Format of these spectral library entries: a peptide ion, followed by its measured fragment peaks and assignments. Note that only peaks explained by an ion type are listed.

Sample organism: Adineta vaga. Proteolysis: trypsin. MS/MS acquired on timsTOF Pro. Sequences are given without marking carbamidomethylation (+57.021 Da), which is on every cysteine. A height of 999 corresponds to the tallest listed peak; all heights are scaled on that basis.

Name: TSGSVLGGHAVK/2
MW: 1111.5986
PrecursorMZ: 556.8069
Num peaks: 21
252.110 60 int GGH
315.128 258 b_4-18
317.217 40 y_3
323.145 57 int GGHA
333.144 110 b_4
365.195 64 int LGGH
414.199 67 b_5-18
425.216 36 b_10-18^2+
432.200 36 b_5
453.762 56 y_10-18^2+
454.280 117 y_4
511.299 92 y_5
527.285 49 b_6-18
568.320 912 y_6
681.407 999 y_7
780.471 323 y_8
796.382 44 b_9
867.439 34 b_10
867.503 231 y_9
924.528 476 y_10
1011.559 162 y_11
Reliability: 99%

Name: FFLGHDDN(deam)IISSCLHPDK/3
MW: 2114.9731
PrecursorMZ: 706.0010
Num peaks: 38
262.139 43 y_2
267.149 100 a_2
295.143 69 b_2
359.194 310 y_3
385.186 46 y_6^2+
428.705 67 y_7^2+
472.219 104 y_8^2+
474.199 83 b_8^2+
478.240 80 y_4-18
483.148 78 int HDDN(deam)
496.253 230 y_4
498.213 83 int SCLH
508.231 49 int CLHP
528.764 97 y_9^2+
574.312 56 a_5
602.310 83 b_5
609.338 124 y_5
656.978 50 y_17^3+
717.334 50 b_6
769.363 236 y_6
826.372 101 y_14^2+
838.384 38 y_7-18
854.885 131 y_15^2+
856.395 368 y_7
879.412 71 b_15^2+
911.430 126 y_16^2+
911.927 165 y_16^2+ isotope
925.418 92 y_8-18
929.380 42 b_8-18
943.430 999 y_8
947.391 767 b_8
984.967 38 y_17^2+
985.447 61 b_17^2+
1032.482 88 a_9
1038.506 50 y_9-18
1056.515 245 y_9
1060.477 613 b_9
1173.557 67 b_10
Reliability: 98%